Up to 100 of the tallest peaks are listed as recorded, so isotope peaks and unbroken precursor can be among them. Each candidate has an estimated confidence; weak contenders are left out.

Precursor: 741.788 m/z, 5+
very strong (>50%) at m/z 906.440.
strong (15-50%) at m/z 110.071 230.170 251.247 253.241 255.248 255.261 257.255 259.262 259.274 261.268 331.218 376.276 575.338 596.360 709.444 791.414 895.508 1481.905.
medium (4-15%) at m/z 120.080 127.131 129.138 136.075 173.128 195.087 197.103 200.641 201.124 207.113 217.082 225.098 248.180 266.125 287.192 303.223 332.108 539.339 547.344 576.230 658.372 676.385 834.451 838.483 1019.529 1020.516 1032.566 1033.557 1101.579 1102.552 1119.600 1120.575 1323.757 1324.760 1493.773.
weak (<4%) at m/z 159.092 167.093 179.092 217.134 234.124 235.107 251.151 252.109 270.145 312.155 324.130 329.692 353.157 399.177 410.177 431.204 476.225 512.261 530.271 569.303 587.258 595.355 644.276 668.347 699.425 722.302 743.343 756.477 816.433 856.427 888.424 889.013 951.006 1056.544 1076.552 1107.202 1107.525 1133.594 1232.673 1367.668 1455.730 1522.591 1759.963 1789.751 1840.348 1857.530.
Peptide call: (tmt)-TPFTDDITVSFSHQGVLHNFISHGEIGYK(tmt)
Certainty: 99%
Molecular formula: C164[13C]8H256N40[15N]2O49
Explained intensity: 66%
Cleavages seen: 16 of 28
Protein's organism: Mytilus galloprovincialis
Neutral mass: 3703.904 Da
Annotation:
906.440	b6
110.071	H immonium
596.360	y3
331.218	b1
575.338	b3
895.508	y6
230.170	cleaved tag
709.444	y4
376.276	y1
791.414	b5
1119.600	y8
129.138	tag reporter
173.128	internal TV-CO
120.080	F immonium
201.124	internal TV
539.339	y2
676.385	b4
838.483	y5
127.131	tag reporter
1032.566	y7
547.344	a3
225.098	internal SH
332.108	internal TDD
266.125	internal HQ
1019.529	b7
1120.575	b8
303.223	a1
217.082	internal TD
207.113	internal SF-CO
195.087	internal HG
1102.552	b8-H2O
197.103	internal SH-CO
576.230	internal PFTDD
136.075	Y immonium
658.372	b4-H2O
1101.579	y8-H2O
324.130	internal HGE
252.109	internal HN
512.261	internal LHNF
353.157	internal SHQ
1232.673	y9
888.424	b6-H2O
410.177	internal SHQG
235.107	internal SF
251.151	internal LH
399.177	internal HNF
167.093	internal HG-CO

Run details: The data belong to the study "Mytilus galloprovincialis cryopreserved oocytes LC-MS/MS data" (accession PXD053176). This one is from Mytilus galloprovincialis. Recorded for this sample: material: oocytes; multiplexed conditions: seawater control, DMSO 1.5 M, ethylene glycol 1.5 M, each cryoprotectant with flash freezing or monitored slow freezing; fraction: 8. The proteins underwent trypsin digestion. Instrument for these spectra: LTQ Orbitrap Elite.